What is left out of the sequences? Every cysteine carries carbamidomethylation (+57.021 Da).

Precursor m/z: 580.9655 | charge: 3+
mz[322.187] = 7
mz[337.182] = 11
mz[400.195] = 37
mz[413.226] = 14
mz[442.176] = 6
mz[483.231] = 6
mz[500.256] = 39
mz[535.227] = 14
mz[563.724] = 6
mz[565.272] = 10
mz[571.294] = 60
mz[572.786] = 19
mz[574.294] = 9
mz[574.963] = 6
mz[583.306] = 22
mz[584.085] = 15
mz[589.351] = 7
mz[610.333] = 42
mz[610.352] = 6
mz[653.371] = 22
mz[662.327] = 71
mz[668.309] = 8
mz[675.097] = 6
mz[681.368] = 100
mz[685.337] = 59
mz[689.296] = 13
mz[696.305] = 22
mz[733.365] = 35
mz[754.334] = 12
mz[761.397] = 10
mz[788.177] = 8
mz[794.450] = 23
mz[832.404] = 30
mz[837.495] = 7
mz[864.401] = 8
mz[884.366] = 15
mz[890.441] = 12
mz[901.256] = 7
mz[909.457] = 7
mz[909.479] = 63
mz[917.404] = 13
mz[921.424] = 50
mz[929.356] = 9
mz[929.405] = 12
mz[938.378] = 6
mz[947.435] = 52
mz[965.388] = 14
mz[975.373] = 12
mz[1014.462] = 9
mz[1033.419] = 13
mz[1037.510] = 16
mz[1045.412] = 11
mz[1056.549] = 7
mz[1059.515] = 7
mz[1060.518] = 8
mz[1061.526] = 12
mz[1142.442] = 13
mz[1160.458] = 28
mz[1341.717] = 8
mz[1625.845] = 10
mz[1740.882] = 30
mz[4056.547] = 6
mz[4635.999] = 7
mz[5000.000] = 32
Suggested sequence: DRQPLALDFNASHTR
Probability: 0.99
Elemental formula: C74H117N25O24; Calculated monoisotopic mass: 1739.8703 Da; Error: +2.5 ppm; Matched intensity: 52%; Backbone bonds with an ion: 11 of 14; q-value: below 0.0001
Ion assignments: {"y_3": 413.226, "y_4": 500.256, "y_5": 571.294, "y_6": 685.337, "y_7": 832.404, "y_8": 947.435, "y_9": 1060.518, "y_14": 1625.845, "b_3": 400.195, "b_5": 610.333, "b_6": 681.368, "b_7": 794.450, "b_8": 909.479, "b_9": 1056.549, "b_13^2": 733.365, "y_4-NH3": 483.231, "y_6-NH3": 668.309, "a_6": 653.371, "precursor-H2O^3": 574.963, "precursor": 1740.882}

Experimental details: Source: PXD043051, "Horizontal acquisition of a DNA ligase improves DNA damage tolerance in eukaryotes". Taxon: Adineta vaga. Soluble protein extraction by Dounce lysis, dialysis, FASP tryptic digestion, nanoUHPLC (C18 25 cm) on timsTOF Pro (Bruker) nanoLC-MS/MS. Experimental condition: material: whole animal soluble protein extract. The proteins underwent trypsin digestion. Acquired on timsTOF Pro.